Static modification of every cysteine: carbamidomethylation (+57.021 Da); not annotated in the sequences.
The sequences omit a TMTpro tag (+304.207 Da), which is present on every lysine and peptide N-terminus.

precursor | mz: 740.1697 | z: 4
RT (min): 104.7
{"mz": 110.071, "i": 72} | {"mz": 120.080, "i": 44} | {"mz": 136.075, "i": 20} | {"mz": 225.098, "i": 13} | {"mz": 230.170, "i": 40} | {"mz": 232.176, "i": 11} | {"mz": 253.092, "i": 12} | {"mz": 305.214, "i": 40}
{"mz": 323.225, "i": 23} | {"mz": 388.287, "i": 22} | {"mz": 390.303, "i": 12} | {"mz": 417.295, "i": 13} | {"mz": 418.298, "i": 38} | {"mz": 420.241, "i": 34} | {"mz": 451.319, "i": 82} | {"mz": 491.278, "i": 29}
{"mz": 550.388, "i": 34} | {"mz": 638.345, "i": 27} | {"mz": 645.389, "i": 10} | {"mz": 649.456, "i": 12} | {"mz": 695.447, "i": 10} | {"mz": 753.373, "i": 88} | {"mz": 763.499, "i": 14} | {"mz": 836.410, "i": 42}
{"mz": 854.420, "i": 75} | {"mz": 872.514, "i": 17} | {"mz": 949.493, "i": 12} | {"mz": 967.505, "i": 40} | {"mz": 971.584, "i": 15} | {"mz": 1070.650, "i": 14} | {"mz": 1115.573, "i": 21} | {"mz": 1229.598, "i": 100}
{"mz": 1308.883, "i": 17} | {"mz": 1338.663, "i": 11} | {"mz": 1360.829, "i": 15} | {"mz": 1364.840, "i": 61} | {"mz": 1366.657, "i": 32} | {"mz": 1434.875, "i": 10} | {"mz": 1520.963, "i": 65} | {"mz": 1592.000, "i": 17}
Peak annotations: b8 (1229.598) | b4 (753.373) | y1 (451.319) | b5 (854.420) | immonium H (110.071) | y8 (1520.963) | immonium F (120.080) | b5-H2O (836.410) | b6 (967.505) | cleaved tag (305.214) | y2 (550.388) | b1 (420.241) | b9 (1366.657) | b2 (491.278) | b3 (638.345) | y6 (1308.883) | PDKLN internal (872.514) | y9 (1592.000) | PDKLNV internal (971.584) | y4 (763.499) | DH-CO internal (225.098) | y3 (649.456) | b6-H2O (949.493) | DH internal (253.092) | a9 (1338.663) | PDK internal (645.389)
Peptide call: DAFDTLFDHAPDKLNVVK [0.99]
Modifications: only the fixed ones
Calculated monoisotopic mass: 2956.6480 Da
Bond coverage: 14 of 17
Measured neutral mass: 2956.650 Da
Order not shown by the fragments: F7-D8, P11-D12, K13-L14

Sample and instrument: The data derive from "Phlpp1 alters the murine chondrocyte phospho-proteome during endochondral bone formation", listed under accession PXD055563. Organism of origin: Mus musculus. The sample: material: chondrocytes; extract: total protein (unenriched); fraction: 09. The protease here was trypsin. Spectrometer: Orbitrap Fusion Lumos.